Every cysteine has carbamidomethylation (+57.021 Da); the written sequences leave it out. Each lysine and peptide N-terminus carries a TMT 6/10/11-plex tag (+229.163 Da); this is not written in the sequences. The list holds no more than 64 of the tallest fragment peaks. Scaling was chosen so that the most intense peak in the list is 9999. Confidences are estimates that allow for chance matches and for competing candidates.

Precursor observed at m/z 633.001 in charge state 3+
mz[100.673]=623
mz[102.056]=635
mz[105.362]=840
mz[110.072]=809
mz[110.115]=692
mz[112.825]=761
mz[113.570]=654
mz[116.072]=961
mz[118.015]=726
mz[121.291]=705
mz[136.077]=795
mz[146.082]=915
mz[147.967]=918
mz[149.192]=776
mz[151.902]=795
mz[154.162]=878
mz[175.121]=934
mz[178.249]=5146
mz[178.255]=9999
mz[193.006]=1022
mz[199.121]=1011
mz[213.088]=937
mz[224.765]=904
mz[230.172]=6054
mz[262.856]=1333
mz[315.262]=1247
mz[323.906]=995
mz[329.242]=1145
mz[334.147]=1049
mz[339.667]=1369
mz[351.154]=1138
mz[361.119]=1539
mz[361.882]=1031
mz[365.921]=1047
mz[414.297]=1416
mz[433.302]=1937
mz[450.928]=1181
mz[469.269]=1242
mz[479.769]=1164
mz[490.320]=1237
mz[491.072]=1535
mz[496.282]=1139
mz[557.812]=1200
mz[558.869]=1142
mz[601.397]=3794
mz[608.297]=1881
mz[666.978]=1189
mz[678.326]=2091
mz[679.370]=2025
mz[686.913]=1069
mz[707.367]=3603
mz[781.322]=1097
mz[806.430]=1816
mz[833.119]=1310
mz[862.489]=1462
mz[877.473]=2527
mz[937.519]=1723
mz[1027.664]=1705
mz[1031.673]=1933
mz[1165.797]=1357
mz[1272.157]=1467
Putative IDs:
  TM[Dioxidation]NVVAIQTPGYGER (40%)
Measured neutral mass: 1895.981 Da
Peak identities: 175.121: y1; 678.326: y6; 339.667: y6 2+; 608.297: b3; 707.367: b4; 806.430: b5; 877.473: b6; 679.370: a4; 102.056: immonium E; 136.077: immonium Y; 230.172: cleaved tag

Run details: The sample comes from Desulfitobacterium hafniense DCB-2. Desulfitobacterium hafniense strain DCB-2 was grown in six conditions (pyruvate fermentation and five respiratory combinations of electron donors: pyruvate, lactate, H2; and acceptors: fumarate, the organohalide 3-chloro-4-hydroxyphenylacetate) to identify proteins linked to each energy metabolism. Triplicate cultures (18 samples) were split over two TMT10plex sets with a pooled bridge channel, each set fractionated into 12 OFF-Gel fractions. Conditions of this sample: strain: DCB-2; material: cells; extract: OFF-Gel peptide fraction; fraction: 08. Digestion: trypsin. Data were collected with HCD fragmentation on Orbitrap Fusion Lumos.